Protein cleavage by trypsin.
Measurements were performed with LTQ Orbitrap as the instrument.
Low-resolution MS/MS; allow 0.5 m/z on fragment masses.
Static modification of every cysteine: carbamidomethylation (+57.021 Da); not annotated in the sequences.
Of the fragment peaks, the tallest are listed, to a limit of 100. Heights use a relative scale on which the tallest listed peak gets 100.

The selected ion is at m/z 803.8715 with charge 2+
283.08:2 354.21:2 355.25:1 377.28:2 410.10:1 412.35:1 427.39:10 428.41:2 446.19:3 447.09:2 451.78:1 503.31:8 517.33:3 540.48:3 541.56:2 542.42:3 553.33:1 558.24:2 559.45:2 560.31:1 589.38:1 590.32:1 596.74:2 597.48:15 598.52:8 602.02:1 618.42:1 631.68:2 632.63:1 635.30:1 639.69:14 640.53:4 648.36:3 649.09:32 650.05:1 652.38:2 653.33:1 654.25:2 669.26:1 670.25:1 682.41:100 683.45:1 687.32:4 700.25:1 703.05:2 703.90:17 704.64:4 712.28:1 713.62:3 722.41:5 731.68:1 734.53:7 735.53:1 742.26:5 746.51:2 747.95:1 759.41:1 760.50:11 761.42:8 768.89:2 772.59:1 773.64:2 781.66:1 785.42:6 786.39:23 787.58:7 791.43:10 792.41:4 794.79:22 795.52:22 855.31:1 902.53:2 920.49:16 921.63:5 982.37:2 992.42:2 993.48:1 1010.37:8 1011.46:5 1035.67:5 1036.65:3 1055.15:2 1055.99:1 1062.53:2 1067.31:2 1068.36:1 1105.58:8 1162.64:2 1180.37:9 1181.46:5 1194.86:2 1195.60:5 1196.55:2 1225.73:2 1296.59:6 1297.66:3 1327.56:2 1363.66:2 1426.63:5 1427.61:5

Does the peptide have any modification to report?
Yes, specifically a heavy SILAC label on R13.

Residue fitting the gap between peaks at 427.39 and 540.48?
The interval measures 113.09 and matches leucine or isoleucine (L/I), residue mass 113.08.

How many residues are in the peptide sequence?
13 residues long.

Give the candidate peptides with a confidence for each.
* YFTCDEGHGIFVR[+6.0201] (0.99)

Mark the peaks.
427.39 (y3) | 540.48 (y4) | 597.48 (y5) | 734.53 (y6) | 791.43 (y7) | 920.49 (y8) | 1035.67 (y9) | 1195.60 (y10) | 1296.59 (y11) | 649.09 (y11++) | 722.41 (y12++) | 687.32 (b5) | 1010.37 (b8) | 1180.37 (b10) | 902.53 (y8-H2O) | 639.69 (y11-H2O++) | 992.42 (b8-H2O) | 283.08 (a2) | 794.79 (precursor-H2O++) | 428.41 (y3 13C) | 735.53 (y6 13C) | 792.41 (y7 13C) | 921.63 (y8 13C) | 993.48 (b8-H2O 13C) | 1011.46 (b8 13C) | 1036.65 (y9 13C) | 1181.46 (b10 13C) | 1196.55 (y10 13C) | 1297.66 (y11 13C)

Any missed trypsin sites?
Missed cleavages: none.

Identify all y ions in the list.
y3, y4, y5, y6, y7, y8, y9, y10, y11 and y12.

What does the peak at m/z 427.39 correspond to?
That's y3 at m/z 427.39, in other words the last 3 residues (FVR), charge 1+.

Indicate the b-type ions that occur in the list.
b5, b8 and b10.